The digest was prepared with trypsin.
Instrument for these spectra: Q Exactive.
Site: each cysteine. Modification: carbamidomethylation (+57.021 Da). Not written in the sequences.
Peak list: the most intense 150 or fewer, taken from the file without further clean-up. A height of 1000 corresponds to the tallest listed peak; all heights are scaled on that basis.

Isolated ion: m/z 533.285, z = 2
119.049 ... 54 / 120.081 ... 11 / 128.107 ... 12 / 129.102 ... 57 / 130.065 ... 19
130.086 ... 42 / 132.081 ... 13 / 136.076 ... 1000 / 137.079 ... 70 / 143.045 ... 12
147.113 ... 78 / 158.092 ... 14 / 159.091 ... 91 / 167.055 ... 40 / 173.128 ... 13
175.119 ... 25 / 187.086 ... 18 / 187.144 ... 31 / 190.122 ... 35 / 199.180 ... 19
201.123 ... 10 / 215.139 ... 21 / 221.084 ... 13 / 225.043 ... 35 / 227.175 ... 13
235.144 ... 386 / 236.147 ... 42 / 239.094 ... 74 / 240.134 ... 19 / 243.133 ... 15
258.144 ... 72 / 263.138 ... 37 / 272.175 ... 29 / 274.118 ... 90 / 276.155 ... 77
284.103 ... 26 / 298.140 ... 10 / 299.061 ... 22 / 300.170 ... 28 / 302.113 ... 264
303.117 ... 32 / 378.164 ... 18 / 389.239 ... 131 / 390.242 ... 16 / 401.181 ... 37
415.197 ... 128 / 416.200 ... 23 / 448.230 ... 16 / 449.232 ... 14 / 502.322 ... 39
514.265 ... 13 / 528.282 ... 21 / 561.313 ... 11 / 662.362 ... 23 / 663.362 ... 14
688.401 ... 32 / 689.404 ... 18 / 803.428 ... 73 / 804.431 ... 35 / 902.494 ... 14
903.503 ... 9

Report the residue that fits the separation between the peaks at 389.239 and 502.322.
The gap amounts to 113.083; the matching residue is leucine or isoleucine (L/I) at residue mass 113.084.

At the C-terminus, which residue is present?
Lysine, K.

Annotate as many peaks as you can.
136.08 [immonium Y]; 235.14 [a2]; 302.11 [int DW]; 389.24 [y3]; 415.20 [int DWI]; 159.09 [immonium W]; 274.12 [int DW-28]; 147.11 [y1]; 276.16 [y2]; 803.43 [y6]; 258.14 [y2-18]; 137.08 [immonium Y M+1]; 129.10 [y1-18]; 130.09 [y1-17]; 236.15 [a2 M+1]; 502.32 [y4]; 401.18 [int VDW]; 263.14 [b2]; 804.43 [y6 M+1]; 688.40 [y5]; 303.12 [int DW M+1]; 272.18 [int WI-28]; 300.17 [int WI]; 416.20 [int DWI M+1]; 528.28 [int DWIL]; 215.14 [int LE-28]; 199.18 [int IL-28]; 378.16 [b3]; 689.40 [y5 M+1]; 390.24 [y3 M+1]; 243.13 [int LE]; 902.49 [y7]; 227.18 [int IL]; 514.27 [int VDWI]; 903.50 [y7 M+1]

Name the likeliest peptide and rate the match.
- YVDWILEK, 0.99

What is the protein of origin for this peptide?
Coagulation factor XI (F11, Q91Y47), residues 613 to 620.

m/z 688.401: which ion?
The m/z 688.401 peak is y5, meaning the last 5 residues (WILEK), charge 1+.

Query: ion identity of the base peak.
The ion immonium Y accounts for m/z 136.076: the immonium ion of tyrosine.

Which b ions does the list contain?
b2 and b3.